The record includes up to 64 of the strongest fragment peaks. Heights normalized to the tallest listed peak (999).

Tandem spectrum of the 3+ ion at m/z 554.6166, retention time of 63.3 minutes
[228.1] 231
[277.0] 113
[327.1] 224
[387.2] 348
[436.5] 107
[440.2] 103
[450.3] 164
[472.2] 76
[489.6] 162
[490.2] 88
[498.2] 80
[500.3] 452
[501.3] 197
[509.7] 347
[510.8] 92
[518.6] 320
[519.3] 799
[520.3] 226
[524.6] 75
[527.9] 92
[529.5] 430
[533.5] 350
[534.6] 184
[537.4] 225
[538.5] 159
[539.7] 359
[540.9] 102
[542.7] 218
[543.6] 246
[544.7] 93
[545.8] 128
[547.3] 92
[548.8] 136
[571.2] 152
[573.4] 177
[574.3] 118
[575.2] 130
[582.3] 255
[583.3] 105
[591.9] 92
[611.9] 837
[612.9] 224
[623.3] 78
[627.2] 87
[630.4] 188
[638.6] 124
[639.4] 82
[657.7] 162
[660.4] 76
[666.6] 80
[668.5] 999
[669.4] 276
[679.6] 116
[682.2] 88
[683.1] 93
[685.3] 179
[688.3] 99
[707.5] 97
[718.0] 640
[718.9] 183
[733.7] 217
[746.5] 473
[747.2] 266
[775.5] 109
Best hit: [+57.0215]-LGVLGFFSTGDQHAR (confidence 0.60) / anything else (confidence 0.40)
Precursor neutral mass: 1660.828 Da
Interpreted peaks: 228.1: b2 or y2-H2O, 327.1: b3, 387.2: b7-H2O^2+, 436.5: y8^2+, 490.2: b9^2+, 498.2: y14^3+, 509.7: y9^2+, 518.6: b10^2+, 548.8: prec-H2O^3+, 611.9: y11^2+, 668.5: y12^2+, 718.0: y13^2+, 746.5: y14^2+

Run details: Cleavage enzyme: trypsin. Fragmented by CID. Low-resolution MS/MS; allow 0.5 m/z on fragment masses.